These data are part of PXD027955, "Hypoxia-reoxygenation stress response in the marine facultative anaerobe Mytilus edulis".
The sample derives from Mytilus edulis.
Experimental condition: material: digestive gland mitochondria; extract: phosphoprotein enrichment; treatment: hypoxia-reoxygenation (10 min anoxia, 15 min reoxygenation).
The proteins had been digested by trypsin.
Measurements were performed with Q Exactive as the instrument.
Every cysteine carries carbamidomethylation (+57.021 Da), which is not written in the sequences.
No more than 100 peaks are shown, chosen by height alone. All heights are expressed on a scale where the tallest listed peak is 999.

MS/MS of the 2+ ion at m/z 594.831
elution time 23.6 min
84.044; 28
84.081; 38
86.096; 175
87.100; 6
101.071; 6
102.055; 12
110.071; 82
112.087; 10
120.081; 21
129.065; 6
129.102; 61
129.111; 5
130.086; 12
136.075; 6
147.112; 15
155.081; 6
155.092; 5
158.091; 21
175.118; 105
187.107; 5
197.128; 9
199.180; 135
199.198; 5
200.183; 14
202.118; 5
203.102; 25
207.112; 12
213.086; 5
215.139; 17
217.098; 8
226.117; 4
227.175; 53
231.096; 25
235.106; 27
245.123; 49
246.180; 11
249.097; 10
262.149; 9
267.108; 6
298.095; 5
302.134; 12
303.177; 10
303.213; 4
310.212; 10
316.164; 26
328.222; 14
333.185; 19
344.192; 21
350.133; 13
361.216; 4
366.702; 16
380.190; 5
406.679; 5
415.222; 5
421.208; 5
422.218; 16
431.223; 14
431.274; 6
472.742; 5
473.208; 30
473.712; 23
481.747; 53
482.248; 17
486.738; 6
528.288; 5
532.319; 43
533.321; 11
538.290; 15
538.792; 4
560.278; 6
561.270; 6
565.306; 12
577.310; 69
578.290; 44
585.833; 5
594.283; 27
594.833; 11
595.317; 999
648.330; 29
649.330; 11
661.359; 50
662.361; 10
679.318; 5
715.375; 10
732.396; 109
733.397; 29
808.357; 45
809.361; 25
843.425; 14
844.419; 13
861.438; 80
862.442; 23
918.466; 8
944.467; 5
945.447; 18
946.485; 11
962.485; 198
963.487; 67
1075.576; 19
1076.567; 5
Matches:
#1 LLTEAETQKR (very high)
Modifications: none
Elemental formula: C50H89N15O18
Monoisotopic mass: 1187.6510 Da
Share of listed intensity explained: 45%
Bonds covered: 9 of 9
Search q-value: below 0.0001
Source protein: Band 7 domain-containing protein (MEDL_3242, A0A8S3PZF0)
Neutral mass: 1187.647 Da
Order taken from the database: none
Ions assigned:
m/z 84.044: E-18 immonium
m/z 84.081: K-17 immonium
m/z 86.096: L/I immonium
m/z 87.100: L/I immonium iso1
m/z 101.071: Q immonium
m/z 102.055: E immonium
m/z 112.087: R-17 immonium
m/z 129.111: R immonium
m/z 158.091: y1-17
m/z 175.118: y1
m/z 197.128: internal-LT-18
m/z 199.180: a2
m/z 200.183: a2 iso1
m/z 203.102: internal-TE-28
m/z 213.086: internal-TE-18
m/z 215.139: internal-LT
m/z 227.175: b2
m/z 231.096: internal-TE
m/z 302.134: internal-TEA
m/z 303.213: y2
m/z 310.212: b3-18
m/z 328.222: b3
m/z 366.702: y6^2
m/z 422.218: y7-18^2
m/z 431.223: y7^2
m/z 431.274: y3
m/z 472.742: y8-18^2
m/z 481.747: y8^2
m/z 482.248: y8^2 iso1
m/z 532.319: y4
m/z 533.321: y4 iso1
m/z 538.290: y9^2
m/z 538.792: y9^2 iso1
m/z 594.833: p^2
m/z 661.359: y5
m/z 662.361: y5 iso1
m/z 715.375: y6-17
m/z 732.396: y6
m/z 733.397: y6 iso1
m/z 843.425: y7-18
m/z 861.438: y7
m/z 862.442: y7 iso1
m/z 944.467: y8-18
m/z 962.485: y8
m/z 963.487: y8 iso1
m/z 1075.576: y9